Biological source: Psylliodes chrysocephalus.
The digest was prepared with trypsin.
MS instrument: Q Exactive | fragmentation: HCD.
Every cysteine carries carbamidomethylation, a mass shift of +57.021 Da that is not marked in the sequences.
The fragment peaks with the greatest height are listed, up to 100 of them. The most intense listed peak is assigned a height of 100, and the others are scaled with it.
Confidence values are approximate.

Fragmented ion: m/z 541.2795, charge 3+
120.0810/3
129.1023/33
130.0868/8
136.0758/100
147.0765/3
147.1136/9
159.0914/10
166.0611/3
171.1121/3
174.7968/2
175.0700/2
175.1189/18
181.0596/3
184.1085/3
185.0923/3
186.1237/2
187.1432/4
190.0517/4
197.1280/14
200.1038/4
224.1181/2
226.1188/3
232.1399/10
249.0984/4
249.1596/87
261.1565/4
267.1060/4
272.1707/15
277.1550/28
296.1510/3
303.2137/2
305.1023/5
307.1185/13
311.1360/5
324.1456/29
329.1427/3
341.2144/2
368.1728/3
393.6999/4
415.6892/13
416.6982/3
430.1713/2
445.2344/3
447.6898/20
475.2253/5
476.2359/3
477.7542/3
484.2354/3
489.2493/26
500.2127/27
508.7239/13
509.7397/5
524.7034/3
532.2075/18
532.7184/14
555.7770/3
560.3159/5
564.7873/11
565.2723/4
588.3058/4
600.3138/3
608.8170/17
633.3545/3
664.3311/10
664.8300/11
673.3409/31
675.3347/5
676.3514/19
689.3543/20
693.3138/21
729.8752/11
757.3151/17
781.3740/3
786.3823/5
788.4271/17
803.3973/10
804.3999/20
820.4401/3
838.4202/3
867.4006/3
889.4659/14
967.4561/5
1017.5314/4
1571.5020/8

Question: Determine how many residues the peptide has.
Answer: The peptide has 13 residues.

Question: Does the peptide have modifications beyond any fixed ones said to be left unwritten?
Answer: Modifications to report: none.

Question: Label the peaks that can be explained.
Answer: y1 +R 175.1189, y2 +K 303.2137, y4 +EQ 560.3159, y5 +E 689.3543, y6 +V 788.4271, y7 +T 889.4659, y7++ 445.2344, y8 +Q 1017.5314, y10++ +AQ 608.8170, y11++ +E 673.3409, y12++ +L 729.8752, b2 +YL 277.1550, y9-NH3++ 564.7873, y11-H2O++ 664.3311, y11-NH3++ 664.8300, a2 249.1596, internal AQ 200.1038, internal EAQ-H2O 311.1360, internal EAQ 329.1427, immonium Y 136.0758

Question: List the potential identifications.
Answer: YLEAQQTVEEQKR
Conf.: firm, 99%

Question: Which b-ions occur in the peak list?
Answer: b2.